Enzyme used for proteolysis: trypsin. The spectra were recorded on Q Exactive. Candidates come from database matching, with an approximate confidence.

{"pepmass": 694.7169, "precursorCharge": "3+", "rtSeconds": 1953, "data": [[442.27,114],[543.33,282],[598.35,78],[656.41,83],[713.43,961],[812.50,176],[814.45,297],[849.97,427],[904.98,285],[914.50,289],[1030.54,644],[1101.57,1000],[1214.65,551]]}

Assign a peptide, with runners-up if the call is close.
{"AALQAGIDKLADCVGLTLGPR": "99%"}

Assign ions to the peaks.
1101.57,y11
713.43,y7
1030.54,y10
1214.65,y12
849.97,y17 2+
814.45,y16 2+
904.98,y18-H2O 2+
543.33,y5
812.50,y8
442.27,y4
656.41,y6